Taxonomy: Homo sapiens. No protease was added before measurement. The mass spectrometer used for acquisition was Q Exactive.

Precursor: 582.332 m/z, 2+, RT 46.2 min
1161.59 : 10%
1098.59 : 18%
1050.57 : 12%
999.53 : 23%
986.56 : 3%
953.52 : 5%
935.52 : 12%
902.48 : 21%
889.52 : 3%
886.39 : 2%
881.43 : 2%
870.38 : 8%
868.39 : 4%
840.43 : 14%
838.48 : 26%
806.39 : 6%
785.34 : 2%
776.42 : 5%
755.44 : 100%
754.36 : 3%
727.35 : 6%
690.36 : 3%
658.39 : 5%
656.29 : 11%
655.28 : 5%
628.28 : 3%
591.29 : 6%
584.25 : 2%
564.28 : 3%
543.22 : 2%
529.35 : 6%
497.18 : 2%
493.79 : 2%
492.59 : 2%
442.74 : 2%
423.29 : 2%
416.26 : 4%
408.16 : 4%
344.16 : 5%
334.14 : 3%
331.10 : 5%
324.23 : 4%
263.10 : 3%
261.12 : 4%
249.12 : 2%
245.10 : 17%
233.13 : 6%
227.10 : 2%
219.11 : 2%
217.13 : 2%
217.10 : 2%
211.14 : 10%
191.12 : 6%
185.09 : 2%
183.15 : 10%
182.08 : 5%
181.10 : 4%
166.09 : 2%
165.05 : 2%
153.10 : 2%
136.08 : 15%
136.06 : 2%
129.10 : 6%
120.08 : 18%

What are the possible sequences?
IPILVNGM(ox)KY
Confidence in the match: 99%

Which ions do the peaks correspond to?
[(136.08, "immonium Y"), (182.08, "y_1"), (183.15, "a_2"), (211.14, "b_2"), (324.23, "b_3"), (564.28, "y_5-CH4SO"), (628.28, "y_5"), (727.35, "y_6"), (840.43, "y_7"), (889.52, "y_8-CH4SO"), (953.52, "y_8"), (986.56, "y_9-CH4SO"), (1050.57, "y_9")]
Further peaks fit a co-eluting peptide: YPM(ox)PELGRAL, 2+, precursor 581.80. Ions: b_2 261.12, b_3 408.16, y_4 416.26, y_5 529.35, y_6 658.39, y_7 755.44, y_8 902.48, y_9 999.53